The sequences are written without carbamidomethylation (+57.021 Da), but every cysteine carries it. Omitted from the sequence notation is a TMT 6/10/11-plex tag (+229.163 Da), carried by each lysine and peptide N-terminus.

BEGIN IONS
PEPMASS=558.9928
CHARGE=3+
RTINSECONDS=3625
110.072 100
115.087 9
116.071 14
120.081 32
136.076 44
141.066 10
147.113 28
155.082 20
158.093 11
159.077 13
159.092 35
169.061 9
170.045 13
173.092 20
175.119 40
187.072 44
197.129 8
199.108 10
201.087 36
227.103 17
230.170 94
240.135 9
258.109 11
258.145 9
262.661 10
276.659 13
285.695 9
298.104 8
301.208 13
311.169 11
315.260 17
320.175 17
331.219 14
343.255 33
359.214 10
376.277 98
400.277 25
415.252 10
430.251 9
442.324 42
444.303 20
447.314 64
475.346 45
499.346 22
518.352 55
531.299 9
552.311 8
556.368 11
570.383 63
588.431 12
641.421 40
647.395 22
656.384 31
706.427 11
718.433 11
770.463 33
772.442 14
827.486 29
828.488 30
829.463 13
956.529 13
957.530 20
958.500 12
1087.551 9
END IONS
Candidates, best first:
1. AVVGTDGEEIVK	confident, 99%
Modifications: only the fixed ones
Calculated monoisotopic mass: 1673.9605 Da
Backbone bonds with an ion: 10 of 11
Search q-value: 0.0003
From protein: Staphylococcal nuclease domain-containing protein 1 (Tudor-SN, Q9W0S7)
Observed mass: 1673.957 Da
Order not shown by the fragments: T5-D6
Identified fragments:
* 376.277 = y(1)
* 475.346 = y(2)
* 588.431 = y(3)
* 301.208 = b(1)
* 400.277 = b(2)
* 499.346 = b(3)
* 556.368 = b(4)
* 772.442 = b(6)
* 829.463 = b(7)
* 958.500 = b(8)
* 1087.551 = b(9)
* 415.252 = y(5)-17^2+
* 230.170 = whole tag
Likely interfering peptide: IVQAEGEAEAAK, 3+, precursor 558.65. Ions: b(2) 442.324, y(2) 447.314, y(3) 518.352, b(3) 570.383, b(4) 641.421, y(4) 647.395, y(5) 718.433, b(5) 770.463, b(6) 827.486, b(7) 956.529

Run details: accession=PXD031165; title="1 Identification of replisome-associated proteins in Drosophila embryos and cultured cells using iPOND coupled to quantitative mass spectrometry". Species sampled: Drosophila melanogaster. The sample: extract: iPOND streptavidin pull-down of EdU-labelled nascent chromatin; multiplexed conditions: EdU pulse and thymidine chase replicates. Cleavage enzyme: trypsin. How were the ions fragmented? By HCD.